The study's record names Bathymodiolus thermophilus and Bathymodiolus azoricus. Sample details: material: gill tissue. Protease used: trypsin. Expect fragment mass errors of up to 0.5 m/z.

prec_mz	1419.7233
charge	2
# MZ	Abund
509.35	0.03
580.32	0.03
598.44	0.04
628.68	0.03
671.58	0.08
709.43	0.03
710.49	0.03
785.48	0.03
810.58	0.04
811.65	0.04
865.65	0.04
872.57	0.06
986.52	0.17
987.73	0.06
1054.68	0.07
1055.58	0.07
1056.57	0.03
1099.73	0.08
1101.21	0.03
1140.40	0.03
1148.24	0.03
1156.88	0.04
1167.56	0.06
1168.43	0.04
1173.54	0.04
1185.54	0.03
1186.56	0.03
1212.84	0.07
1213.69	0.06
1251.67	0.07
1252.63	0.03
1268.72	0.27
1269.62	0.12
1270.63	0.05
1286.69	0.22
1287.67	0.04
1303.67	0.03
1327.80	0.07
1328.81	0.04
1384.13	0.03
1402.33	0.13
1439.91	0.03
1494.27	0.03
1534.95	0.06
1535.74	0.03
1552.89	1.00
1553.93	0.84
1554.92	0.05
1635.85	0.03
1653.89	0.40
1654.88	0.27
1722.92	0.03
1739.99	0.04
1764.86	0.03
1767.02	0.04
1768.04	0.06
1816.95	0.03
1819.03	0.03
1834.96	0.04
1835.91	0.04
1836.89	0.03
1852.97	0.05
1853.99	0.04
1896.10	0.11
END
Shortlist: {"EGLNLAETDELTPQDLINSNPVSAAVK": "almost certain, 99%"}
Molecular formula: C121H200N32O46 | Mass error: +0.9 ppm | Share of listed intensity explained: 78% | Residues the ladder does not order: E1-A6, E7-D9, P13-Q14, P21-K27
Marked peaks: [(509.35, "b5-18"), (580.32, "b6-18"), (598.44, "b6"), (671.58, "y7"), (709.43, "b7-18"), (785.48, "y8"), (810.58, "b8-18"), (872.57, "y9"), (986.52, "y10"), (1054.68, "b10-18"), (1099.73, "y11"), (1167.56, "b11-18"), (1168.43, "b11-18 M+1"), (1185.54, "b11"), (1186.56, "b11 M+1"), (1212.84, "y12"), (1213.69, "y12 M+1"), (1268.72, "b12-18"), (1286.69, "b12"), (1287.67, "b12 M+1"), (1327.80, "y13"), (1328.81, "y13 M+1"), (1534.95, "y15-18"), (1552.89, "y15"), (1553.93, "y15 M+1"), (1635.85, "y16-18"), (1653.89, "y16"), (1654.88, "y16 M+1"), (1722.92, "b16-17"), (1739.99, "b16"), (1767.02, "y17"), (1834.96, "b17-18"), (1852.97, "b17"), (1853.99, "b17 M+1"), (1896.10, "y18")]